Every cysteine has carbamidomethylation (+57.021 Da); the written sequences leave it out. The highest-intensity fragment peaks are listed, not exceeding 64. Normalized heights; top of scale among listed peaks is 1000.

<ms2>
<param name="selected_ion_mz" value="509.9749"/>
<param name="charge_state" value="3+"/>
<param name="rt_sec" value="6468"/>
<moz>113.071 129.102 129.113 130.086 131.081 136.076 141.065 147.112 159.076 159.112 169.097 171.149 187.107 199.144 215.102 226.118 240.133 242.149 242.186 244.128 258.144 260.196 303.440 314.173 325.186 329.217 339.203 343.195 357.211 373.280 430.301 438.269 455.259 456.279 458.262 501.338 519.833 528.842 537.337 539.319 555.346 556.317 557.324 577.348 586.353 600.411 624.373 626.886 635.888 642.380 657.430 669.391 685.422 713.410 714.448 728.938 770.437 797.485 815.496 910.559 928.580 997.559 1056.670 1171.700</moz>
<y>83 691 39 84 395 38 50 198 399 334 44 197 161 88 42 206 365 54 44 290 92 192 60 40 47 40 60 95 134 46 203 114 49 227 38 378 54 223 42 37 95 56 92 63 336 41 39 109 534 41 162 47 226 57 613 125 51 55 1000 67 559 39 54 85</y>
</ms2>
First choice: ASVVDKLTGGVAGLLK
Estimated confidence: 0.99
Theoretical neutral mass: 1526.9032 Da
Matched intensity: 88%
Taxon: Bacillus atrophaeus
Precursor neutral mass: 1526.903 Da
Order taken from the database: none
Marked peaks:
  129.102 y1-18
  130.086 y1-17
  131.081 a2
  141.065 b2-18
  147.112 y1
  159.076 b2
  159.112 int(SV-28)
  169.097 int(SV-18)
  171.149 int(VV-28)
  187.107 int(SV)
  199.144 int(VV)
  215.102 int(VD)
  240.133 b3-18
  242.149 int(AGL)
  242.186 y2-18
  244.128 int(DK)
  258.144 b3
  260.196 y2
  329.217 y7^2
  339.203 b4-18
  343.195 int(VDK)
  357.211 b4
  373.280 y3
  430.301 y4
  456.279 y10-17^2
  458.262 int(DKLT)
  501.338 y5
  519.833 y11-18^2
  528.842 y11^2
  577.348 y12-18^2
  586.353 y12^2
  600.411 y6
  626.886 y13-18^2
  635.888 y13^2
  657.430 y7
  685.422 y14^2
  713.410 b7
  714.448 y8
  728.938 y15^2
  797.485 y9-18
  815.496 y9
  928.580 y10
  1056.670 y11
  1171.700 y12

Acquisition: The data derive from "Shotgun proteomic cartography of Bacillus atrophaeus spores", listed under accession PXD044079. Species sampled: Bacillus atrophaeus ATCC 9372. Shotgun proteomics was used to catalogue the proteome of Bacillus atrophaeus spores, a biological indicator used to test decontamination procedures. Four spore protein samples were analysed. Experimental condition: strain: ATCC 9372; material: spores; extract: SDS-PAGE single band, trypsin digest. Enzyme: trypsin. The peptides were measured on Q Exactive HF.